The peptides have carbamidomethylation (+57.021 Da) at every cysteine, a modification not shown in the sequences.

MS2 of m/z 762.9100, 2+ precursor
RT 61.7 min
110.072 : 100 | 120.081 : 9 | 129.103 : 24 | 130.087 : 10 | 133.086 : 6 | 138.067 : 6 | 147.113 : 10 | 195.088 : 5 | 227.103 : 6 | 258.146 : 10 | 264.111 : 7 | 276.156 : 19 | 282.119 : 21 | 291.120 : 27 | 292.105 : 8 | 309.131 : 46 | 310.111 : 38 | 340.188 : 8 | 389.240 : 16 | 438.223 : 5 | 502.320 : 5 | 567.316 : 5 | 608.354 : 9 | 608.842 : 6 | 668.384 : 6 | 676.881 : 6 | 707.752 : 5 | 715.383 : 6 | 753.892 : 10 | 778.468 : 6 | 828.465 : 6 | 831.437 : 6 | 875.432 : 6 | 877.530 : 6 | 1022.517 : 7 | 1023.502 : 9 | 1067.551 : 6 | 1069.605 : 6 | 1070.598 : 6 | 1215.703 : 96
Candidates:
  NGHPEIVQFLLEK picked at isotope +1 (prob. 90%)
Mods: none
Explained intensity: 73%
Bond coverage: 7 of 12
Species: Homo sapiens
Neutral mass: 1523.805 Da (M+1 peak)
Annotation: 110.072 = imm(H), 120.081 = imm(F), 129.103 = y1-H2O, 130.087 = y1-NH3, 147.113 = y1, 195.088 = int GH, 227.103 = int PE, 258.146 = y2-H2O, 276.156 = y2, 291.120 = b3-H2O, 292.105 = b3-NH3, 309.131 = b3, 340.188 = int PEI, 389.240 = y3, 438.223 = b8 2+, 502.320 = y4, 567.316 = int PEIVQ, 608.354 = y10 2+, 676.881 = y11 2+, 875.432 = b8, 1022.517 = b9, 1215.703 = y10

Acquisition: Source species: Homo sapiens. Digestion enzyme: trypsin. Which fragmentation method? HCD.